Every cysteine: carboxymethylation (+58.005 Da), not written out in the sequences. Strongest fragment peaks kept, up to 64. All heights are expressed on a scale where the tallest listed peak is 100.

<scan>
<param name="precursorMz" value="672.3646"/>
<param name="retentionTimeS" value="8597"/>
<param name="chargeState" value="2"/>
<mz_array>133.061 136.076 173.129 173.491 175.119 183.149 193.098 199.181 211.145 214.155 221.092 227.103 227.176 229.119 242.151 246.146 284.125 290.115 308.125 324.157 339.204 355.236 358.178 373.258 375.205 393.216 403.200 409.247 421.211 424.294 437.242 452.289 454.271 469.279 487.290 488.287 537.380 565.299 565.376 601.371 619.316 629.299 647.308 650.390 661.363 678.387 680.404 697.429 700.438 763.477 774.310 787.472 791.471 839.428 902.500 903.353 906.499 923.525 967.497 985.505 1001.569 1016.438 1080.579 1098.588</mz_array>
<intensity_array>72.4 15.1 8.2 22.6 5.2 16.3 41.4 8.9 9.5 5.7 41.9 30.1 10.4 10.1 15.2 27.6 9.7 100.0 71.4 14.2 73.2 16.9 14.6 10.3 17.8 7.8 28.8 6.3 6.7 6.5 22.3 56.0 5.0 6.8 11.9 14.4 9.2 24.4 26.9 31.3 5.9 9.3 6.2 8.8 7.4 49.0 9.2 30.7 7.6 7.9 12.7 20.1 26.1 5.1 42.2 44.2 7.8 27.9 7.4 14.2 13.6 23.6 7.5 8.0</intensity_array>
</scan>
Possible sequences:
1. GYSLPEPIQLLN | confident
Molecular formula: C62H98N14O19 | Precursor mass error: +1.0 ppm | Bonds covered: 8 of 11 | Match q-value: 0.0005 | Protein: Bifunctional ligase/repressor BirA (birA, P06709) | Observed mass: 1342.715 Da | Peptide ends: one end was not made by the enzyme | Residues the ladder does not order: G1-Y2, P5-E6, P7-I8
Interpreted peaks:
b(3)-H2O	290.12
int PIQ	339.20
y(1)	133.06
b(3)	308.13
int PIQL	452.29
int PEPIQL	678.39
b(2)	221.09
a(2)	193.10
y(6)	697.43
int PE	227.10
b(4)-H2O	403.20
y(8)	923.53
y(2)	246.15
int PIQLL	565.38
int PEPIQ	565.30
int LPEP	437.24
int IQL	355.24
int LP-CO	183.15
int IQ	242.15
immonium Y	136.08
int PEP	324.16
b(9)	985.51
y(4)	487.29
int LL	227.18
y(2)-NH3	229.12
int LP	211.15
b(6)-H2O	629.30
y(6)-NH3	680.40
int LL-CO	199.18
b(10)	1098.59
y(8)-NH3	906.50
a(4)	393.22
b(10)-H2O	1080.58
b(9)-H2O	967.50
y(4)-H2O	469.28
b(4)	421.21
b(6)	647.31
a(6)	619.32
int IQ-CO	214.16
b(8)-H2O	839.43

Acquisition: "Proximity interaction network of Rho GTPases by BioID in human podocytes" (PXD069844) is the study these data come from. Organism of origin: Homo sapiens. Sample conditions: material: immortalized podocytes, streptavidin pulldown; treatment: BioID bait Rac1; genotype: nucleotide-free mutant. Protease for the digest: trypsin. Instrument | Orbitrap Fusion.